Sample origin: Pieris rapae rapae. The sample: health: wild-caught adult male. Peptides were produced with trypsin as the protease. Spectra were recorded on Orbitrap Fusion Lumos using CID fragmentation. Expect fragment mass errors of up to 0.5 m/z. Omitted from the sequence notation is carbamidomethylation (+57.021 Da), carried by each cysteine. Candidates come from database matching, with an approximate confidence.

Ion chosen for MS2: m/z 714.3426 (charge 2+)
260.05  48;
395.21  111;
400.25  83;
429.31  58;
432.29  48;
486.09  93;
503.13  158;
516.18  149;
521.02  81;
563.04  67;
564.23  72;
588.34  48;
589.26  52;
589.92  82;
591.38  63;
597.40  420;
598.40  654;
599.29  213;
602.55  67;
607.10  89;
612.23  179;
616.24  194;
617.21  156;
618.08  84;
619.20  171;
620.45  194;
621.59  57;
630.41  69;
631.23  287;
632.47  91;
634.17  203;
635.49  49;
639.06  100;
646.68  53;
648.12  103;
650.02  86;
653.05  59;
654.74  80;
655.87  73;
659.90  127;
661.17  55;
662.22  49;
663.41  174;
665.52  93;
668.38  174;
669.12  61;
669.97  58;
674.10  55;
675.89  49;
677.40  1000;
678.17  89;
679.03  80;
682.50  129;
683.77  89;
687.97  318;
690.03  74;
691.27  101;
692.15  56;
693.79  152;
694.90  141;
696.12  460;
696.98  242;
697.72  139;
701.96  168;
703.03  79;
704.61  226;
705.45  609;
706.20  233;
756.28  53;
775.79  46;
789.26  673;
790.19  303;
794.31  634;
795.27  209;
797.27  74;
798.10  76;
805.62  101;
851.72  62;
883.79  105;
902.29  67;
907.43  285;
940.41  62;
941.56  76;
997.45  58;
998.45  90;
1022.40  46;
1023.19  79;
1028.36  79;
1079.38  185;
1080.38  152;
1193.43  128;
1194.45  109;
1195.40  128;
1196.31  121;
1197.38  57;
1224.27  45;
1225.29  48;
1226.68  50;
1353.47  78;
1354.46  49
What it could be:
1. SFNGDIYDQQLK	almost certain, 99%
Modifications: none
Molecular formula: C63H94N16O22
Calculated monoisotopic mass: 1426.6729 Da
Precursor error: -1.5 ppm
Bonds covered: 7 of 11
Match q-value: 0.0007
Protein: Uncharacterized protein (PMACD_LOCUS5788, A0A821R769)
Ion assignments: y2 (260.05), b5-H2O (503.13), y4 (516.18), b5 (521.02), y10++ (597.40), b6-H2O (616.24), y5 (631.23), b6 (634.17), parent-H2O++ (705.45), y6 (794.31), y6 isotope (795.27), b7 (797.27), y7 (907.43), y9 (1079.38), y9 isotope (1080.38), y10 (1193.43), y10 isotope (1194.45)